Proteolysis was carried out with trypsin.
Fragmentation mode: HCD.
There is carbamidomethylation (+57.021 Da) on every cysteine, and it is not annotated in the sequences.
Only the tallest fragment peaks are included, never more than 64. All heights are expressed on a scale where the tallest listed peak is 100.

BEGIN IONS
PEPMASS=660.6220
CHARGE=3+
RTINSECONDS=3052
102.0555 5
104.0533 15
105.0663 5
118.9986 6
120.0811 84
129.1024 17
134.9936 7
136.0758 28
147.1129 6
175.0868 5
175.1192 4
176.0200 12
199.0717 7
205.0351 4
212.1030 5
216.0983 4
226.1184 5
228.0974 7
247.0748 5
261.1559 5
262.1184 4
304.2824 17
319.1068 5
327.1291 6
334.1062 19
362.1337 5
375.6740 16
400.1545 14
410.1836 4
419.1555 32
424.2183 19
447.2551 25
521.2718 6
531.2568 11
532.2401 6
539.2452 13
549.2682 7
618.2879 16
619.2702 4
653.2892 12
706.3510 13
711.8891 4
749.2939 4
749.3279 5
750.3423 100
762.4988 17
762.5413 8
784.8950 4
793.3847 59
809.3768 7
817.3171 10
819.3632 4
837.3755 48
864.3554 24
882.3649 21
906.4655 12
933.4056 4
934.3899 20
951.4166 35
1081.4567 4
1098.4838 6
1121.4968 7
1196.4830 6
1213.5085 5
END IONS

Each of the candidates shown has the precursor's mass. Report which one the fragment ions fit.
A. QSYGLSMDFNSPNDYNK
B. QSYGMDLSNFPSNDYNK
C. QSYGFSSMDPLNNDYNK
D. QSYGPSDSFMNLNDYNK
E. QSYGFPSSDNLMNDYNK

Choose A, QSYGLSMDFNSPNDYNK. Match counts for b and y ions: 14 for A, 9 for B, 7 for C, 6 for D and 7 for E.

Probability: 99%
Labelled peaks: 104.0533 M immonium, 120.0811 F immonium, 129.1024 y1-H2O, 136.0758 Y immonium, 147.1129 y1, 199.0717 b2-NH3, 212.1030 int. PN, 216.0983 b2, 247.0748 int. MD, 261.1559 y2, 262.1184 int. FN, 327.1291 int. PND, 334.1062 int. SMD, 362.1337 b3-NH3, 375.6740 y6^2, 410.1836 y7-H2O^2, 419.1555 b4-NH3, 424.2183 y3, 521.2718 a5, 531.2568 b5-H2O, 532.2401 b5-NH3, 539.2452 y4, 549.2682 b5, 618.2879 b6-H2O, 619.2702 b6-NH3, 653.2892 y5, 749.3279 b7-H2O, 750.3423 y6, 819.3632 y7-H2O, 837.3755 y7, 864.3554 b8-H2O, 882.3649 b8, 933.4056 y8-H2O, 934.3899 y8-NH3, 951.4166 y8, 1081.4567 y9-NH3, 1098.4838 y9, 1196.4830 y10-NH3, 1213.5085 y10